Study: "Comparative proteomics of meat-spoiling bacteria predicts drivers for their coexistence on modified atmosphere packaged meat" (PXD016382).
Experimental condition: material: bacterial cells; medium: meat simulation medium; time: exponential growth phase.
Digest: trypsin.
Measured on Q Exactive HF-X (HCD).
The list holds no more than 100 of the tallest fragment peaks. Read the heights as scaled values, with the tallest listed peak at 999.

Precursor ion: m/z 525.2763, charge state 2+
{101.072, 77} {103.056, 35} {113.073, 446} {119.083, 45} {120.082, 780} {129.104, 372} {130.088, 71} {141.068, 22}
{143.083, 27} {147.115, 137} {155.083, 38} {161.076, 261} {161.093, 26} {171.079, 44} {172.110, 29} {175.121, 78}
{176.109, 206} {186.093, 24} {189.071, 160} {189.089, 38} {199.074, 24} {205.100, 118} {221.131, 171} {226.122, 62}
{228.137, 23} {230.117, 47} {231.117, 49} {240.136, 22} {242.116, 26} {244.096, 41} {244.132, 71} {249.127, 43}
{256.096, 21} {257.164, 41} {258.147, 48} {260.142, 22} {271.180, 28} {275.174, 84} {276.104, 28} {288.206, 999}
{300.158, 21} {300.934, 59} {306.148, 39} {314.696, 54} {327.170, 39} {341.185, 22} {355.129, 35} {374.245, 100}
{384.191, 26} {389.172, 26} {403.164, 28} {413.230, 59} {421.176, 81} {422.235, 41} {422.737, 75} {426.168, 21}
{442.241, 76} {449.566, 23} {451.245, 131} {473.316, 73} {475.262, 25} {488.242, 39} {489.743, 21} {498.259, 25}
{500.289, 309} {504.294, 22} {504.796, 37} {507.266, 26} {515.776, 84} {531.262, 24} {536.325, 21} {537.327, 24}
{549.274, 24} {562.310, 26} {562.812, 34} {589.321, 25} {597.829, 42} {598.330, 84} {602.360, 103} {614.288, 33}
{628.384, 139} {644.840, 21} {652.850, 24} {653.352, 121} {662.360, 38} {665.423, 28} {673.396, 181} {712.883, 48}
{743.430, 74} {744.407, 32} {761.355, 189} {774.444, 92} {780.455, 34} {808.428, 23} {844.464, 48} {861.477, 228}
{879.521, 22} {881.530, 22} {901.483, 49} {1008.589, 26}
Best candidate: GMSTAEVVQK
Certainty: 99%
Elemental formula: C43H76N12O16S
Theoretical neutral mass: 1048.5223 Da
Mass error: +15.0 ppm
Bonds covered: 8 of 9
Neutral mass: 1048.538 Da
Fragment matches: 129.10 is y1-H2O | 161.08 is a2 | 861.48 is y8 | 673.40 is y6 | 189.07 is b2 | 147.12 is y1 | 602.36 is y5 | 374.25 is y3 | 774.44 is y7 | 275.17 is y2 | 101.07 is Q immonium | 473.32 is y4 | 130.09 is y1-NH3 | 258.15 is y2-NH3 | 422.24 is y8-H2O²⁺ | 257.16 is y2-H2O | 276.10 is b3